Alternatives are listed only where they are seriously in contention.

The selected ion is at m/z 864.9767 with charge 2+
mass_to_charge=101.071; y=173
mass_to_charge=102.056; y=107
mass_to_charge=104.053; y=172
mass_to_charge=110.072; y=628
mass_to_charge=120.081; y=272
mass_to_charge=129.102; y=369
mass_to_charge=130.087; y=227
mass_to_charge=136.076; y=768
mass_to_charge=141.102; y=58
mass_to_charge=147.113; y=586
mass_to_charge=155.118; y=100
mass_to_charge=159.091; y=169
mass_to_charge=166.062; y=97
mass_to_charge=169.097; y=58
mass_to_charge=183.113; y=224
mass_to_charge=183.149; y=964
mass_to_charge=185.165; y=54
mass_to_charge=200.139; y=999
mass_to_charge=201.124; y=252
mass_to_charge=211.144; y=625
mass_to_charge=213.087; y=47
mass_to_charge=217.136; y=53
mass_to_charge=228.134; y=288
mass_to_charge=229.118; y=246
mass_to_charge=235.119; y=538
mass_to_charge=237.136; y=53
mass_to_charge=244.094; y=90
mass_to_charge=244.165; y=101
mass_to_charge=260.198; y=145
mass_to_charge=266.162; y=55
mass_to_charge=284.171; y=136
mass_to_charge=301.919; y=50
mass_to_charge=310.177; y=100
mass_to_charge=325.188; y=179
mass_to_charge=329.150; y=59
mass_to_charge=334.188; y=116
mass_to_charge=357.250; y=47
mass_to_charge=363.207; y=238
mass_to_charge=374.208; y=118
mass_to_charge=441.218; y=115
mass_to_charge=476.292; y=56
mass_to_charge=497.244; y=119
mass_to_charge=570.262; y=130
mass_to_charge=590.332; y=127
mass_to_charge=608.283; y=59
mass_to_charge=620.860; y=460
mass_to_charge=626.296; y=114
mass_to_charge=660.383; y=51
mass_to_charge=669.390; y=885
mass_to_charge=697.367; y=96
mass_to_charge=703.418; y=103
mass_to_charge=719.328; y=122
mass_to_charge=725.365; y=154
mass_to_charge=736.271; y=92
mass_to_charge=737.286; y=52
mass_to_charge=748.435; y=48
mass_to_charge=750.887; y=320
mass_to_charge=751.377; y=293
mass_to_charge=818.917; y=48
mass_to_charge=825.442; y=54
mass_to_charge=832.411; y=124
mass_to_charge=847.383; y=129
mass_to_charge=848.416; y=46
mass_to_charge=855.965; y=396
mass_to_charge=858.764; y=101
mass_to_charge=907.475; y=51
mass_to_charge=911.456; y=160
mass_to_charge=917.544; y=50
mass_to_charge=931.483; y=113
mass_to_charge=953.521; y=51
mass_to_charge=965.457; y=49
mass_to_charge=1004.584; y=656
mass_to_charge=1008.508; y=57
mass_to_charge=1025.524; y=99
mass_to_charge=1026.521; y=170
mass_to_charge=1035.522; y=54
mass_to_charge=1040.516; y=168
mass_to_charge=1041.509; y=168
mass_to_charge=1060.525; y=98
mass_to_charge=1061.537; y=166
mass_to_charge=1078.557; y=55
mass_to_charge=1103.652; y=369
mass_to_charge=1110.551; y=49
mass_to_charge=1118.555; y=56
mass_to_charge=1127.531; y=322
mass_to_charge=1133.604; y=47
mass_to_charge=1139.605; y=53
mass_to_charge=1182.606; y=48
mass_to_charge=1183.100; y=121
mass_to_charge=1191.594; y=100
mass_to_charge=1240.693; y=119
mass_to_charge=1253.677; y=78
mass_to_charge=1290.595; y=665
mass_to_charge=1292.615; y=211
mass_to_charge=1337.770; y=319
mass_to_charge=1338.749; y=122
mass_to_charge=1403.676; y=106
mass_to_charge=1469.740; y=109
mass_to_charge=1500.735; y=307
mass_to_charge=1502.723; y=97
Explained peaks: y1 (147.11); y2 (260.20); y3 (363.21); y4 (476.29); y5 (590.33); y6 (703.42); y8 (917.54); y9 (1004.58); y10 (1103.65); y11 (1240.69); y11^2 (620.86); y12 (1337.77); y12^2 (669.39); b2 (229.12); b5 (626.30); b6 (725.37); b9 (1026.52); b10 (1139.61); b11 (1253.68); b13 (1469.74); y1-H2O (129.10); y1-NH3 (130.09); y12-H2O^2 (660.38); b5-H2O (608.28); b9-H2O (1008.51); a1 (102.06); a2 (201.12); a6 (697.37); p-H2O^2 (855.97); internal PHV (334.19); imm(H) (110.07); imm(Y) (136.08)
Shortlist:
* EVYPHVSTIINICLK (0.99)
Modifications: none | Chemical formula: C79H129N19O22S | Calculated mass: 1727.9280 Da | Precursor mass error: +6.3 ppm | Intensity explained: 42% | Species: Mus musculus | Order not fixed by the main ion series: E1-V2, T8-I9

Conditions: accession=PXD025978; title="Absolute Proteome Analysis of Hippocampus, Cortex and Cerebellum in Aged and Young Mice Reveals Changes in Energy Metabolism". This sample is of Mus musculus origin. Sample details: strain: C57BL/10J; extract: SDS lysate, MED FASP LysC and trypsin digest. For digestion, trypsin was used. The fragmentation method was HCD, and the measurements were made on Q Exactive HF.